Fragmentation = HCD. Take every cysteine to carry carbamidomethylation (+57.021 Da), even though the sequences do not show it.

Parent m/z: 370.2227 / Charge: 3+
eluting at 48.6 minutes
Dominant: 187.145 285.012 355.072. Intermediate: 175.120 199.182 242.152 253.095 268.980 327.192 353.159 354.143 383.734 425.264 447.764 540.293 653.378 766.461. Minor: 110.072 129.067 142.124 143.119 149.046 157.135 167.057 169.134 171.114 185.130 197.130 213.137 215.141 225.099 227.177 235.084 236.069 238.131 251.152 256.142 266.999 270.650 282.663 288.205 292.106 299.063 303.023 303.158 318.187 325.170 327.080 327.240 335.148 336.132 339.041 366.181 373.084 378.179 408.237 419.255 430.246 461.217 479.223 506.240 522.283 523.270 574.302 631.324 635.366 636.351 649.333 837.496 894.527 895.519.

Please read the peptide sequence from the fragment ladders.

For the precursor at m/z 370.2227 in charge state 3+, the neutral mass is 1107.646 Da.

From a start of water plus a proton (19.018), the y ions read from the C-terminal end:
y1 175.120: +156.102 = R
y2 288.205: +113.085 = L/I
y3 425.264: +137.059 = H
y4 540.293: +115.029 = D
y5 653.378: +113.085 = L/I
y6 766.461: +113.083 = L/I
y7 837.496: +71.035 = A
y8 894.527: +57.031 = G
Intact peptide (MH+) less the final y ion: 214.13 = a mass that would fit L/I + T

What the steps support is [214.13 Da]GALLDHLR; they leave the rest open. L stands for leucine or isoleucine, which have the same mass.

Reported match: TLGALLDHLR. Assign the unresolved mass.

214.13 = TL (calculated 214.132)
The peptide's calculated mass is 1107.640 Da.

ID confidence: 99%
Annotated peaks: immonium H 110.072 | internal GA 129.067 | internal LG-CO 143.119 | internal AL-CO 157.135 | internal LG 171.114 | y1 175.120 | internal AL 185.130 | a2 187.145 | b2-H2O 197.130 | internal LL-CO 199.182 | y3^2 213.137 | b2 215.141 | internal DH-CO 225.099 | internal LL 227.177 | internal LGA 242.152 | internal HL 251.152 | internal DH 253.095 | y4^2 270.650 | y2 288.205 | y5-H2O^2 318.187 | y5^2 327.192 | internal LDH 366.181 | y6^2 383.734 | y3-NH3 408.237 | y7^2 419.255 | y3 425.264 | y8^2 447.764 | y4-H2O 522.283 | y4-NH3 523.270 | y4 540.293 | y5-H2O 635.366 | y5-NH3 636.351 | y5 653.378 | y6 766.461 | y7 837.496 | y8 894.527